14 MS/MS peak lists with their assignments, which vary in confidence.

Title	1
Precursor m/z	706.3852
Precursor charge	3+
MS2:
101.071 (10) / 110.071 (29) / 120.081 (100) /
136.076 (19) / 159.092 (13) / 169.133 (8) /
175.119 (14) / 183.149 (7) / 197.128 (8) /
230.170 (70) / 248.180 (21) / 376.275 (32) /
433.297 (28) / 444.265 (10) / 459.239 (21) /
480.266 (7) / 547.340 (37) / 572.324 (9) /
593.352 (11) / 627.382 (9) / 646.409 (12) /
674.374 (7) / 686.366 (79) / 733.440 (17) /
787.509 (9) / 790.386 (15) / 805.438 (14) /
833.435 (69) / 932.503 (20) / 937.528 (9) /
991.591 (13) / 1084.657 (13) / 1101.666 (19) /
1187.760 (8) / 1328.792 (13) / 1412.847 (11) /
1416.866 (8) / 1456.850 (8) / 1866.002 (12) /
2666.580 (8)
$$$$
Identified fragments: imm(F) (120.081), b5 (686.366), whole tag (230.170), b6 (833.435), y3 (547.340), y1 (376.275), y2 (433.297), b3 (459.239), b7 (932.503), y5 (733.440), a6 (805.438), y4 (646.409), y7 (937.528), b4 (572.324)
Interpretation: (tmt)-GGDINFVFTGFSVNGK(tmt)
Conf.: almost certain, 99%
Modifications: a TMT 6/10/11-plex tag on the N-terminus and a TMT 6/10/11-plex tag on K16; Molecular formula: C92[13C]8H151N21[15N]2O27; Stretches of unproven order: G1-D3, F8-T9, G10-F11

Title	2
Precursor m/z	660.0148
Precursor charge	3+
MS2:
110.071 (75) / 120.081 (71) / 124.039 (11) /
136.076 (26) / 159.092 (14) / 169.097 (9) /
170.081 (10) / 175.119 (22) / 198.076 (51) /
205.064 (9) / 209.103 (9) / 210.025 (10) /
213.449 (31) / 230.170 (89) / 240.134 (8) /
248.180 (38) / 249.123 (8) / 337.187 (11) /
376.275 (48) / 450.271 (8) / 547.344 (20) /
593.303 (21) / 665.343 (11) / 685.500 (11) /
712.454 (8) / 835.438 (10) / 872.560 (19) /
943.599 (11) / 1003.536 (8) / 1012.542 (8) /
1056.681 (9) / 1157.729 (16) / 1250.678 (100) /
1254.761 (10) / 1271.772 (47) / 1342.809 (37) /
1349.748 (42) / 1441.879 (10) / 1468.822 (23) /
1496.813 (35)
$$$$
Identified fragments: whole tag (230.170), imm(F) (120.081), y1 (376.275), imm(Y) (136.076), imm(W) (159.092), y5 (835.438)
Interpretation: (tmt)-VATGSYSFTWTDGK(tmt)
Conf.: about even, 60%
Runners-up: (tmt)-GGSQRGRADTGLETSTR - less likely, 10%
More than one sequence is compatible with the scan.

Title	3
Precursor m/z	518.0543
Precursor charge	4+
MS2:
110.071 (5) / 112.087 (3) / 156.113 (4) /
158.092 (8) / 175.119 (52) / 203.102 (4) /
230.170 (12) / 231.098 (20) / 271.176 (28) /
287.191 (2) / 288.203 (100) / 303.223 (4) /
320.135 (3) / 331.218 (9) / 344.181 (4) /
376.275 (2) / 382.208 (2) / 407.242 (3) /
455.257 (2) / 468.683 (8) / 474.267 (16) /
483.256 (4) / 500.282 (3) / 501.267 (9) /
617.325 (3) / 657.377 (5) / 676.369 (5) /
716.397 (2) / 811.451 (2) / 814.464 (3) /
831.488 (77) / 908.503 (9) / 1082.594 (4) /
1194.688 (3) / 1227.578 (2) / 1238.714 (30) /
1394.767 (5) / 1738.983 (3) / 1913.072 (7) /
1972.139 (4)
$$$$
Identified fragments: y5 (831.488), y1 (175.119), b8 (1238.714), whole tag (230.170), b1 (331.218), y1-NH3 (158.092), int DPSK(tmt) (657.377), a1 (303.223), imm(R-NH3) (112.087), y12 (1738.983), y5-NH3 (814.464), y5-H2O++ (407.242), int PK(tmt)SPGD (811.451)
Interpretation: (tmt)-TPPK(tmt)SPGDPSK(tmt)DR
Conf.: highly likely, 90%
Modifications: a TMT 6/10/11-plex tag on the N-terminus, a TMT 6/10/11-plex tag on K4 and a TMT 6/10/11-plex tag on K11; Molecular formula: C82[13C]12H156N21[15N]3O27; Protein match: Tubulin polymerization-promoting protein (TPPP, O94811); Location: 14-26; Stretches of unproven order: P2-D8, P9-D12

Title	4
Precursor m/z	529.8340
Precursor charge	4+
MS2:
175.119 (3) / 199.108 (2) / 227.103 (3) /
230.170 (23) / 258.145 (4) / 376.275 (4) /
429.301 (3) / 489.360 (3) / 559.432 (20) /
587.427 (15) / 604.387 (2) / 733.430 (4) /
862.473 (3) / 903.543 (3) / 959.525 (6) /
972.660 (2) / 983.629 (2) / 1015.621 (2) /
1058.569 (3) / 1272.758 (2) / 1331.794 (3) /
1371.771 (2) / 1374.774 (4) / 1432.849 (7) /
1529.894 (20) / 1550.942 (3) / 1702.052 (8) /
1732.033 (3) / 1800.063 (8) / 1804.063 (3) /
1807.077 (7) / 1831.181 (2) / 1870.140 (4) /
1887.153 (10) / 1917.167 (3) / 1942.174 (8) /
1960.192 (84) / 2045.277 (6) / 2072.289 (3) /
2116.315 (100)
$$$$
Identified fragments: p (2116.315), whole tag (230.170), a1 (559.432), y10 (1529.894), b1 (587.427), y9 (1432.849), y3 (258.145), y8 (1331.794), y5 (972.660), b5 (1015.621)
Interpretation: (tmt)-K(tmt)PTTEEK(tmt)K(tmt)PAA
Conf.: almost certain, 99%
Modifications: a TMT 6/10/11-plex tag on the N-terminus, a TMT 6/10/11-plex tag on K1, a TMT 6/10/11-plex tag on K7 and a TMT 6/10/11-plex tag on K8; Molecular formula: C84[13C]16H170N18[15N]4O26; Protein match: Large ribosomal subunit protein uL4 (RPL4, P36578); Location: 417-427; Stretches of unproven order: T4-E5, P9-A11

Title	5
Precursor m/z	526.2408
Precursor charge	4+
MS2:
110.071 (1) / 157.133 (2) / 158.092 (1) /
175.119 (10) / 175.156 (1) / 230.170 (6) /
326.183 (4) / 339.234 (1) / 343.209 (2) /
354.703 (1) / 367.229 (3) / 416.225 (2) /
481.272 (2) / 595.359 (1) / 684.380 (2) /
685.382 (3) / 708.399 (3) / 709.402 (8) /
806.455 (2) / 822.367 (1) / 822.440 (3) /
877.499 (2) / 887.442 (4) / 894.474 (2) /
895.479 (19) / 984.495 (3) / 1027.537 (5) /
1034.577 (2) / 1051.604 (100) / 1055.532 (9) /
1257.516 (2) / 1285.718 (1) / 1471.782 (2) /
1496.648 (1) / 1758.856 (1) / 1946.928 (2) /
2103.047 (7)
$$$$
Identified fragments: y1 (175.119), b8 (1055.532), whole tag (230.170), a8 (1027.537), b6 (887.442), b7 (984.495), imm(H) (110.071), y1-NH3 (158.092)
Interpretation: (tmt)-ERDEAGPAPPC(cam)M(ox)M(ox)HSR
Conf.: highly likely, 90%
Modifications: a TMT 6/10/11-plex tag on the N-terminus, carbamidomethylation on C11, oxidation on M12 and oxidation on M13; Molecular formula: C81[13C]4H137N26[15N]O29S3; Protein match: Tubulointerstitial nephritis antigen-like (TINAGL1, Q9GZM7); Location: 299-314; Stretches of unproven order: E1-G6, P9-S15

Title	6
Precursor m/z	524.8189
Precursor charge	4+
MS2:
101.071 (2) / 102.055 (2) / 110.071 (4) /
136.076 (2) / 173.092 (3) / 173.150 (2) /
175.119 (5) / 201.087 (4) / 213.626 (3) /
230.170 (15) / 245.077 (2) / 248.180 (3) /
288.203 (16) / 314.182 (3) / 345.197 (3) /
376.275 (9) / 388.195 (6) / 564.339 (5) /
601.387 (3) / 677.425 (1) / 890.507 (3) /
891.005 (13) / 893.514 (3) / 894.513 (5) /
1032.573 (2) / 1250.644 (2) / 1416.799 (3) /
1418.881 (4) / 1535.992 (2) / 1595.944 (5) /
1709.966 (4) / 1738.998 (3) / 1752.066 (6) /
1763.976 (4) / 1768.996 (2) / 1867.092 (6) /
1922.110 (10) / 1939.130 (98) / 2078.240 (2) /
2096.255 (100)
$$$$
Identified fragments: p (2096.255), whole tag (230.170), y1 (376.275), y9 (1752.066), b1 (345.197), imm(E) (102.055), b5 (1032.573), y7 (1535.992), b7 (1250.644)
Interpretation: (tmt)-DSEK(tmt)NMSIK(tmt)K(tmt)
Conf.: highly likely, 90%
Modifications: a TMT 6/10/11-plex tag on the N-terminus, a TMT 6/10/11-plex tag on K4, a TMT 6/10/11-plex tag on K9 and a TMT 6/10/11-plex tag on K10; Molecular formula: C80[13C]16H166N18[15N]4O26S; Protein match: 26S proteasome regulatory subunit 8 (PSMC5, P62195); Location: 394-403; Stretches of unproven order: S2-E3, K4-N5, M6-S7, I8-K9

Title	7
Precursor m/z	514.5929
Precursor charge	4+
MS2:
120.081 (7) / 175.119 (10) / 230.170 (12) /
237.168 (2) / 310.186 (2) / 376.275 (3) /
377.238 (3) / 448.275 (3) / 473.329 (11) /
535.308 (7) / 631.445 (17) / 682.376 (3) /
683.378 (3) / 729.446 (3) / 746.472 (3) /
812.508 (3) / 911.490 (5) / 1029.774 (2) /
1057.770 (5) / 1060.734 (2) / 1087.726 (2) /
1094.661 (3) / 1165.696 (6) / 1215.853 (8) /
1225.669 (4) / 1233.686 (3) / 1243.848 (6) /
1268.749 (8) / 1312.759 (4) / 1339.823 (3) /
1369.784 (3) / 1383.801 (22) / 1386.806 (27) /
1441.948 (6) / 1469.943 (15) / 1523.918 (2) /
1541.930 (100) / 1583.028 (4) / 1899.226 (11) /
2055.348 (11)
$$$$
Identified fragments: b6 (1469.943), whole tag (230.170), p (2055.348), y2 (473.329), a4 (1215.853), a6 (1441.948), b4 (1243.848), b3 (1057.770), b7 (1583.028), y1 (376.275), y5 (812.508), a3 (1029.774), y2++ (237.168)
Interpretation: (tmt)-K(tmt)LK(tmt)WPELPK(tmt)
Conf.: highly likely, 90%
Modifications: a TMT 6/10/11-plex tag on the N-terminus, a TMT 6/10/11-plex tag on K1, a TMT 6/10/11-plex tag on K3 and a TMT 6/10/11-plex tag on K9; Molecular formula: C88[13C]16H171N17[15N]4O20; Protein match: Retinoid-inducible serine carboxypeptidase (SCPEP1, Q9HB40); Location: 385-393; Stretches of unproven order: K1-K3, P5-E6

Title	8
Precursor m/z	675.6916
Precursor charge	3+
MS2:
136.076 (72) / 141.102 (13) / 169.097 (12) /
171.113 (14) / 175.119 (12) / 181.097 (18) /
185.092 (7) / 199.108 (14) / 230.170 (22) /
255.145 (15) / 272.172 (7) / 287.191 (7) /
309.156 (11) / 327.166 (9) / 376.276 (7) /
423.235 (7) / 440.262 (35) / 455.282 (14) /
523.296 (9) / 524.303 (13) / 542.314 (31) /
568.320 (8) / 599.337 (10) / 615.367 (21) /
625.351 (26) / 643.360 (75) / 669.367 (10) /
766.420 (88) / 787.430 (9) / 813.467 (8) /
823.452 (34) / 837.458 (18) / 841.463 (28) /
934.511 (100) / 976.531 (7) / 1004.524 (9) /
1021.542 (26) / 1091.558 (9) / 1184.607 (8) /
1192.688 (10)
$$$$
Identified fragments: y9 (934.511), y7 (766.420), b5 (643.360), imm(Y) (136.076), y4 (440.262), b7-H2O (823.452), b4 (542.314), b7 (841.463), y10 (1021.542), b5-H2O (625.351), whole tag (230.170), a5 (615.367), int TP-H2O (181.097), y8 (837.458), y2-NH3 (255.145), b3 (455.282), int TP (199.108), int TP-CO (171.113), b4-H2O (524.303), int PA-CO (141.102), int PA (169.097), y1 (175.119), int PTQ-H2O (309.156), y6 (669.367), int PTQ (327.166), b9 (1091.558), b8 (1004.524), y11 (1184.607), y5 (568.320), a7 (813.467), int SP (185.092), y2 (272.172), y4-NH3 (423.235), b1 (287.191), a8 (976.531)
Interpretation: (tmt)-GPASTPTYSPAPTQPAPR
Conf.: almost certain, 99%
Modifications: a TMT 6/10/11-plex tag on the N-terminus; Molecular formula: C87[13C]4H142N23[15N]O28; Protein match: Coiled-coil and C2 domain-containing protein 1A (CC2D1A, Q6P1N0); Location: 200-217; Stretches of unproven order: P2-A3, P6-T7, P15-A16

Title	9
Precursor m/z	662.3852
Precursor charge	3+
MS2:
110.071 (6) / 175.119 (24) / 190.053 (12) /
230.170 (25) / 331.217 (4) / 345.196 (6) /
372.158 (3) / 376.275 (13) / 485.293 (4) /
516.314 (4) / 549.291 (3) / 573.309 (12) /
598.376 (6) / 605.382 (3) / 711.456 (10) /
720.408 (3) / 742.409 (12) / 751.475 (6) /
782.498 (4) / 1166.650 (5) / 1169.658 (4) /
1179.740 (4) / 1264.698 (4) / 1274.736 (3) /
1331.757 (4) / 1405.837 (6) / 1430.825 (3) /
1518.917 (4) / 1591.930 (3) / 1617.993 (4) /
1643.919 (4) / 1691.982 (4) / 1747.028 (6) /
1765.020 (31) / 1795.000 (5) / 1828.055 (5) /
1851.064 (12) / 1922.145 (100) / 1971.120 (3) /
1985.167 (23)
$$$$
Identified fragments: whole tag (230.170), y1 (175.119), y6 (742.409), b5-CH4SO (711.456), b14-CH4SO (1747.028), b4-CH4SO (598.376), b11-CH4SO (1405.837), b3-CH4SO (485.293), b12-CH4SO (1518.917), b6-CH4SO (782.498), b13-CH4SO (1617.993), y4 (516.314), b9-CH4SO (1179.740), b1 (331.217), b3 (549.291)
Interpretation: (tmt)-TAM(ox)LLALQRPELVER
Conf.: highly likely, 90%
Modifications: a TMT 6/10/11-plex tag on the N-terminus and oxidation on M3; Molecular formula: C84[13C]4H154N23[15N]O25S; Protein match: sn-1-specific diacylglycerol lipase ABHD11 (ABHD11, Q8NFV4); Location: 137-151; Stretches of unproven order: A2-M3, L4-R9, P10-E11, L12-E14

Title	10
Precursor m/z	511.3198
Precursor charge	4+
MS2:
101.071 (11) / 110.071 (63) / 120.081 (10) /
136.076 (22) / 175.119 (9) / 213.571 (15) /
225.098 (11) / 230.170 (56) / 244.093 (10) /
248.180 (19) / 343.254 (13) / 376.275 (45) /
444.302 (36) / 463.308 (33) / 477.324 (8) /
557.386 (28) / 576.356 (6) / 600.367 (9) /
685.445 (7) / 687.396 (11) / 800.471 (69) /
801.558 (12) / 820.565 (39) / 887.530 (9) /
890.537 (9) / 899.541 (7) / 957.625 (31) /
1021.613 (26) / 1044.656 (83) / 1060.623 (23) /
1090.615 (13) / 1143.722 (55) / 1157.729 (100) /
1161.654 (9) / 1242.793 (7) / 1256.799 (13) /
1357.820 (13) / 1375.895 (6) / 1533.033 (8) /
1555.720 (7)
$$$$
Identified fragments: y5 (1044.656), b5 (800.471), imm(H) (110.071), whole tag (230.170), y6 (1143.722), y1 (376.275), y3 (820.565), b2 (444.302), y4 (957.625), b3 (557.386), y8 (1357.820), b1 (343.254), int SH (225.098), imm(Q) (101.071), int QD (244.093), y7 (1242.793), b6 (899.541), b4 (685.445)
Interpretation: (tmt)-ITLQDVVSHSK(tmt)K(tmt)
Conf.: almost certain, 99%
Modifications: a TMT 6/10/11-plex tag on the N-terminus, a TMT 6/10/11-plex tag on K11 and a TMT 6/10/11-plex tag on K12; Molecular formula: C83[13C]12H163N20[15N]3O25; Protein match: Ras GTPase-activating-like protein IQGAP1 (IQGAP1, P46940); Location: 925-936; Stretches of unproven order: S10-K11

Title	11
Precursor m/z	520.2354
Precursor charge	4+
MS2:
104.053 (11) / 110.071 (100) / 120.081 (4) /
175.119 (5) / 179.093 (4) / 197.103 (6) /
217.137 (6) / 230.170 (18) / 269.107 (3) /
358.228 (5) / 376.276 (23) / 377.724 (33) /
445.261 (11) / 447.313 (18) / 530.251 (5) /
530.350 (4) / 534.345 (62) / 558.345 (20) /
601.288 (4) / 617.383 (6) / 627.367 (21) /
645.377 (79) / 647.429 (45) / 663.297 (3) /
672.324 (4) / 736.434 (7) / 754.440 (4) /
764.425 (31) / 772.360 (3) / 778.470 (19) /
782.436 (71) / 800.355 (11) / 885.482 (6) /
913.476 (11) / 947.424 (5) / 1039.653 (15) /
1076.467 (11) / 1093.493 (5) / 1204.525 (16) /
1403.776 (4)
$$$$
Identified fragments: imm(H) (110.071), whole tag (230.170), b8 (1204.525), imm(M) (104.053), b7 (1076.467), b5 (800.355), b6 (947.424), y1 (175.119), y4 (530.251), imm(F) (120.081), y5 (601.288), y6 (672.324), a5 (772.360), b4 (663.297)
Interpretation: (tmt)-DC(cam)ASHFEQMAAASMHR
Conf.: almost certain, 99%
Modifications: a TMT 6/10/11-plex tag on the N-terminus and carbamidomethylation on C2; Molecular formula: C82[13C]4H133N26[15N]O27S3; Protein match: Sulfhydryl oxidase 1 (QSOX1, O00391); Location: 451-466; Stretches of unproven order: D1-S4, M9-A10, S13-H15

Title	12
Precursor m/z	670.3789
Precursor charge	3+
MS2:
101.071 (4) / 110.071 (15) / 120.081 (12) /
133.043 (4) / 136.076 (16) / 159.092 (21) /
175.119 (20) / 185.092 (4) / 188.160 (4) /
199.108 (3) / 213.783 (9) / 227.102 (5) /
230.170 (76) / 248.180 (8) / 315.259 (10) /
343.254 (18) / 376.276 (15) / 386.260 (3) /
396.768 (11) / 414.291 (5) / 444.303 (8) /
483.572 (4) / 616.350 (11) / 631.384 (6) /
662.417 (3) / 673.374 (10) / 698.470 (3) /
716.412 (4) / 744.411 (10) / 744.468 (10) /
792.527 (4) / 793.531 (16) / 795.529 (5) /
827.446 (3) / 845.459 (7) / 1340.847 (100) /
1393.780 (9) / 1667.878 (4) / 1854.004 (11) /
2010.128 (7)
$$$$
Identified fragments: whole tag (230.170), imm(W) (159.092), y1 (175.119), b1 (343.254), imm(F) (120.081), b4 (616.350), y4++ (396.768), a1 (315.259), b5 (673.374), b6 (744.411), y10 (1393.780), b7 (845.459), b2 (414.291), a6 (716.412), y4 (792.527), b7-H2O (827.446), y3-NH3 (662.417)
Interpretation: (tmt)-LASDGATWADIFK(tmt)R
Conf.: almost certain, 99%
Modifications: a TMT 6/10/11-plex tag on the N-terminus and a TMT 6/10/11-plex tag on K13; Molecular formula: C86[13C]8H147N21[15N]2O25; Protein match: Putative phospholipase B-like 2 (PLBD2, Q8NHP8); Location: 355-368; Stretches of unproven order: S3-D4, W8-D10, I11-K13

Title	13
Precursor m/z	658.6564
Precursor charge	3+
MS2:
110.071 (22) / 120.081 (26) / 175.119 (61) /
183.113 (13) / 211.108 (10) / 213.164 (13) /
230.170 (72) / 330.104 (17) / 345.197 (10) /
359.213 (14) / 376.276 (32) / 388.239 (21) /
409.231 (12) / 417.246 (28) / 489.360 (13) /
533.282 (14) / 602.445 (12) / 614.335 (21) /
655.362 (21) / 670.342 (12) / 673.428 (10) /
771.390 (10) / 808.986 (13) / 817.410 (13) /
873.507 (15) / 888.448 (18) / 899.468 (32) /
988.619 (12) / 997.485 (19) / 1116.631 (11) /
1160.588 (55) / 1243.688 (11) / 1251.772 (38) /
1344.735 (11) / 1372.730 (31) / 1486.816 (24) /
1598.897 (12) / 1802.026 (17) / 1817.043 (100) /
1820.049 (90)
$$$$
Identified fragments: whole tag (230.170), y1 (175.119), imm(F) (120.081), imm(H) (110.071), b4 (614.335), y8 (997.485), y3 (409.231), y6 (771.390), b1 (345.197)
Interpretation: (tmt)-DPTAFSEPESFQPHR
Conf.: highly likely, 90%
Modifications: a TMT 6/10/11-plex tag on the N-terminus; Molecular formula: C85[13C]4H129N22[15N]O28; Protein match: Sterol 26-hydroxylase, mitochondrial (CYP27A1, Q02318); Location: 434-448; Stretches of unproven order: P2-A4, F5-E7, P8-E9, S10-Q12, P13-H14

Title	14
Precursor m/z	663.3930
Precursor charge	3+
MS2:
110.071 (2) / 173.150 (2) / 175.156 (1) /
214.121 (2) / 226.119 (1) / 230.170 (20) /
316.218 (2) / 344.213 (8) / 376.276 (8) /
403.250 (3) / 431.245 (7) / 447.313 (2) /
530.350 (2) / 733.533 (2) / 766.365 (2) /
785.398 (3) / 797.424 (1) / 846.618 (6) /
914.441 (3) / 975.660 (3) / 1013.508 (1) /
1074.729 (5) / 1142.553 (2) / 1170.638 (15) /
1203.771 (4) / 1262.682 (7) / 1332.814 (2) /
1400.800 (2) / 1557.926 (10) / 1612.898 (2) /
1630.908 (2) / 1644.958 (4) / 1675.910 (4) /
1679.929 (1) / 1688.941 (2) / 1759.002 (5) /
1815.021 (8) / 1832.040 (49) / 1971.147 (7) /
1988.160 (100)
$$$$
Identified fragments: p (1988.160), whole tag (230.170), y9 (1557.926), y1 (376.276), b1 (344.213), b2 (431.245), y3 (846.618), y5 (1074.729), y10 (1644.958), y6 (1203.771), a2 (403.250), y4 (975.660), b6 (914.441), b5 (785.398), y2 (733.533), y7 (1332.814), a1 (316.218), b8 (1142.553), b10 (1612.898), b7 (1013.508)
Interpretation: (tmt)-NSPQEEVELK(tmt)K(tmt)
Conf.: almost certain, 99%
Modifications: a TMT 6/10/11-plex tag on the N-terminus, a TMT 6/10/11-plex tag on K10 and a TMT 6/10/11-plex tag on K11; Molecular formula: C79[13C]12H153N18[15N]3O27; Protein match: BAG family molecular chaperone regulator 1 (BAG1, Q99933); Location: 222-232; Stretches of unproven order: P3-Q4

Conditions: The sample originates from Homo sapiens. Biopsies lysed in 8 M urea, homogenized, reduced/alkylated, trypsin digested, TMT-11plex labelled and pooled; offline reverse-phase fractionation (discovery cohort); TiO2 phosphopeptide enrichment; Easy nLC 1200 nanoflow LC on Q Exactive HF-X, HCD; MaxQuant search. The proteins had been digested by trypsin. Instrument of acquisition: Q Exactive HF-X. Note that fragments of known charge are reported as if singly charged.